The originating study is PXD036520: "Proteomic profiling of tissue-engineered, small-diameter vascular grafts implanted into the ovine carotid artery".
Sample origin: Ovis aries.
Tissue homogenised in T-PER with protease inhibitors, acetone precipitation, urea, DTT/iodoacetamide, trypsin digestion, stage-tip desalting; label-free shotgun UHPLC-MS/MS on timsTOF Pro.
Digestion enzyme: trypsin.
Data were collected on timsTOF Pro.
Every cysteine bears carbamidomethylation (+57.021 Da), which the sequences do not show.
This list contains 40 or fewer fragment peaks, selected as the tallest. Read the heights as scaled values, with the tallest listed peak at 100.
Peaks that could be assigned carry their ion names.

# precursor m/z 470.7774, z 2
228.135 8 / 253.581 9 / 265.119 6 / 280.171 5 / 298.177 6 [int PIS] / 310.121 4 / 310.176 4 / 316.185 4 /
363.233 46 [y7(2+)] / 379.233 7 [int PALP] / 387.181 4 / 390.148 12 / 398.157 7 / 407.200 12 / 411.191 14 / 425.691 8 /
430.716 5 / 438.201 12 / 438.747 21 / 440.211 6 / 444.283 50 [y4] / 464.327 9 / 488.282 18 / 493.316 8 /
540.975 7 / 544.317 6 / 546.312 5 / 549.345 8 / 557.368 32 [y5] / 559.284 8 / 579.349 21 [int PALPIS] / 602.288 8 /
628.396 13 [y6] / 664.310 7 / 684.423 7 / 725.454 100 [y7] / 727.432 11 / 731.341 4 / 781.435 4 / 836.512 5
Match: SQPALPISK
Reliability: 99%
Modified residues: none; Calculated monoisotopic mass: 939.5389 Da; Matched intensity: 52%; Bond coverage: 4 of 8; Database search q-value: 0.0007